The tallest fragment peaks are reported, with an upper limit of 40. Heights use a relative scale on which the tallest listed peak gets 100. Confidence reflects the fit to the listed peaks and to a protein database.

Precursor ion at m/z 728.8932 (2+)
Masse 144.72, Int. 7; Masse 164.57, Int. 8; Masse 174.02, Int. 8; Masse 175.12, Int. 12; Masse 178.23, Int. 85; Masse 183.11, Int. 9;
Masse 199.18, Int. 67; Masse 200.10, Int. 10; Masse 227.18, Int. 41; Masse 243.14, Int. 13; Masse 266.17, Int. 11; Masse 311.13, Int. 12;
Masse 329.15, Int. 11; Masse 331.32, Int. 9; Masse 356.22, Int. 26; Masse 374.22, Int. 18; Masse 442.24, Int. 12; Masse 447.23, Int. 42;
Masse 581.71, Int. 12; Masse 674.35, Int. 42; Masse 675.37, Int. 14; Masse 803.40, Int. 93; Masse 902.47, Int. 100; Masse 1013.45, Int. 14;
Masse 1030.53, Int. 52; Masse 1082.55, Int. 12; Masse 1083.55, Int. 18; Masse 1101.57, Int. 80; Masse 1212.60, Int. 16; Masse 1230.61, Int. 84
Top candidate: LLEAQVENISGQR, almost certain
PTMs: none
Calculated mass: 1455.7682 Da
Cleavages seen: 8 of 12
Source protein: Uncharacterized protein (I4F81_011882, A0ACC3CHI6)
Protein positions: 49-61
Neutral mass: 1455.772 Da
Residues the ladder does not order: N8-I9, S10-Q12
Fragment ions:
Masse 144.72, Int. 7 (n/a); Masse 164.57, Int. 8 (n/a); Masse 174.02, Int. 8 (n/a); Masse 175.12, Int. 12 (y1); Masse 178.23, Int. 85 (n/a); Masse 183.11, Int. 9 (n/a);
Masse 199.18, Int. 67 (a2); Masse 200.10, Int. 10 (internal AQ); Masse 227.18, Int. 41 (b2); Masse 243.14, Int. 13 (internal LE); Masse 266.17, Int. 11 (n/a); Masse 311.13, Int. 12 (internal EAQ-18);
Masse 329.15, Int. 11 (internal EAQ); Masse 331.32, Int. 9 (n/a); Masse 356.22, Int. 26 (b3); Masse 374.22, Int. 18 (n/a); Masse 442.24, Int. 12 (n/a); Masse 447.23, Int. 42 (y4);
Masse 581.71, Int. 12 (n/a); Masse 674.35, Int. 42 (y6); Masse 675.37, Int. 14 (n/a); Masse 803.40, Int. 93 (y7); Masse 902.47, Int. 100 (y8); Masse 1013.45, Int. 14 (n/a);
Masse 1030.53, Int. 52 (y9); Masse 1082.55, Int. 12 (n/a); Masse 1083.55, Int. 18 (y10-18); Masse 1101.57, Int. 80 (y10); Masse 1212.60, Int. 16 (y11-18); Masse 1230.61, Int. 84 (y11)

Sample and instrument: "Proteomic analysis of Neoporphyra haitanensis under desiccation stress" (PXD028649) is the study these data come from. Origin (species): Pyropia haitanensis. Conditions of this sample: material: thalli; treatment: hydrated (control). Digestion enzyme: trypsin. Spectra from Orbitrap Fusion Lumos, fragmentation method HCD.